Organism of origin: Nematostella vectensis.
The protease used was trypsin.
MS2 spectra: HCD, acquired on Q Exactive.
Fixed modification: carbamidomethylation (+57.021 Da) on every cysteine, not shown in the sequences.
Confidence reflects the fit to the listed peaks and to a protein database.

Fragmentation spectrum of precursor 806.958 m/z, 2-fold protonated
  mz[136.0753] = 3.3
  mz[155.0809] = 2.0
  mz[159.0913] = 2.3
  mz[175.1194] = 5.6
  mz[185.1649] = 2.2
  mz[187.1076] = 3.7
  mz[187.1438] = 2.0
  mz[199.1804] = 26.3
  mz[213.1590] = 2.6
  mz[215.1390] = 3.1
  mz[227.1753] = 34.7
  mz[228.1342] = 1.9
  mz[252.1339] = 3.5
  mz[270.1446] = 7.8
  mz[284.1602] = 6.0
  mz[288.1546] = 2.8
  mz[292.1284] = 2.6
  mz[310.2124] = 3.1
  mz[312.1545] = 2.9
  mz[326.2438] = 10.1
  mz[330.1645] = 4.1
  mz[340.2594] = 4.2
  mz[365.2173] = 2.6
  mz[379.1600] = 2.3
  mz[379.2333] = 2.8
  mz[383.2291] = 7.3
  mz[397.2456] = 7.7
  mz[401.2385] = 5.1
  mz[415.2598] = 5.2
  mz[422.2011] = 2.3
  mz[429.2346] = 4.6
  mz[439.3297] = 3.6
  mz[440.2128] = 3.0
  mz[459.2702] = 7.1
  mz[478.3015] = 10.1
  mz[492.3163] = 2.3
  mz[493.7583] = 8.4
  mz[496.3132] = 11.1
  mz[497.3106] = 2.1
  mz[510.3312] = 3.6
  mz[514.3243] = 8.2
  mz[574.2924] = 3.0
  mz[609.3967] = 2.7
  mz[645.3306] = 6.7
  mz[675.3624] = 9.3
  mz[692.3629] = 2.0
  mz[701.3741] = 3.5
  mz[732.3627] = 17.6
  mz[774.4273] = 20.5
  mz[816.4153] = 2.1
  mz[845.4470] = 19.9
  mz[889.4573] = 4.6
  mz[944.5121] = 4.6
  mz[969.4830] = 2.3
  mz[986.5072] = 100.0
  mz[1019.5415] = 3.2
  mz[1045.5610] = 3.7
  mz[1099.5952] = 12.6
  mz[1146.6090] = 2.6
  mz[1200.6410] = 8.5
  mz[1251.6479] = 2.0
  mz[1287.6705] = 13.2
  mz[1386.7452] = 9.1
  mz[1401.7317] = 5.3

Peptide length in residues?
It contains 15 residues.

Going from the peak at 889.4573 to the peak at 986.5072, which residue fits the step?
The spacing comes out at 97.0499. That corresponds to proline (P), residue mass 97.0528.

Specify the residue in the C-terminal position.
Arginine [R].

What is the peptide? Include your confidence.
LIVSTLPDVGGCLLR
Estimated confidence: high

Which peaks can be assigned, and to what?
y1 at 175.1194, int(IV-CO) at 185.1649, int(VS) at 187.1076, int(TL-CO) at 187.1438, a2 at 199.1804, int(IV) at 213.1590, int(TL) at 215.1390, b2 at 227.1753, int(VST-H2O) at 270.1446, int(VST) at 288.1546, int(PDV) at 312.1545, b3 at 326.2438, int(IVST) at 401.2385, y9²⁺ at 493.7583, b5-H2O at 496.3132, b5 at 514.3243, b6-H2O at 609.3967, y6 at 675.3624, y7 at 774.4273, y8 at 889.4573, y9-NH3 at 969.4830, y9 at 986.5072, y10 at 1099.5952, y11 at 1200.6410, y12 at 1287.6705, y13 at 1386.7452

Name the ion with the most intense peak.
m/z 986.5072 = y9; the last 9 residues (PDVGGCLLR), charge 1+.

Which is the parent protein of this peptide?
NACHT domain-containing protein (NEMVEDRAFT_v1g94204, A7RUS0), residues 438 to 452.